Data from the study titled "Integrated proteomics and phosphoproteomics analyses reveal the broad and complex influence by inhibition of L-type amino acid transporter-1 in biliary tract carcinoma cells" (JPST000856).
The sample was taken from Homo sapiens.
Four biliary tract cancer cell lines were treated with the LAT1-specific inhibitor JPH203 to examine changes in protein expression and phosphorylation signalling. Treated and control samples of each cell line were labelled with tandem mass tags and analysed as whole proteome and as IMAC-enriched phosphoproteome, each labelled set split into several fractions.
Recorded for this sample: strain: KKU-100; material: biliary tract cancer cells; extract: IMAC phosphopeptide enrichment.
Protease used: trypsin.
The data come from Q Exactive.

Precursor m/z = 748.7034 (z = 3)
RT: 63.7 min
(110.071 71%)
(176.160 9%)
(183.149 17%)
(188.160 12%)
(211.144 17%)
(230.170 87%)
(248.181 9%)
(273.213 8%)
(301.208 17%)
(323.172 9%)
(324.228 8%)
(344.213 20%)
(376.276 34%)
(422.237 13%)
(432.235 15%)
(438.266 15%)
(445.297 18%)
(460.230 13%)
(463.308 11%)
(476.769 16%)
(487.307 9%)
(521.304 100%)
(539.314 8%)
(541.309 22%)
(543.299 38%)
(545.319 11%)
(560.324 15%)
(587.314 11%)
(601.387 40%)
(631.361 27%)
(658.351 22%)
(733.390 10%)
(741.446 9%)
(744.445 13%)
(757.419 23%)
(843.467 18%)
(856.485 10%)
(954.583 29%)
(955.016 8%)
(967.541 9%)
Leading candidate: (+229.16)-NWGAVVRS(+79.97)PEGT(+79.97)PQK(+229.16)
Confidence: 0.99
Modifications: a TMT 6/10/11-plex tag on the N-terminus, phosphorylation on S8, phosphorylation on T12 and a TMT 6/10/11-plex tag on K15 | Molecular formula: C87[13C]8H154N24[15N]2O32P2 | Error: -1.0 ppm | Intensity explained: 35% | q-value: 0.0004 | Protein: Zinc finger C3HC-type protein 1 (ZC3HC1, Q86WB0) | Location: 17-31 | Taxon: Homo sapiens | Residues the ladder does not order: W2-G3, R7-T12, P13-Q14
Fragment ions: whole tag at 230.170 | b(1) at 344.213 | y(1) at 376.276 | y(2)-17 at 487.307 | b(8)-98^2 at 541.309 | b(3) at 587.314 | y(3) at 601.387 | b(4) at 658.351 | y(5)-98 at 741.446 | b(5) at 757.419 | b(6) at 856.485 | y(7)-98 at 967.541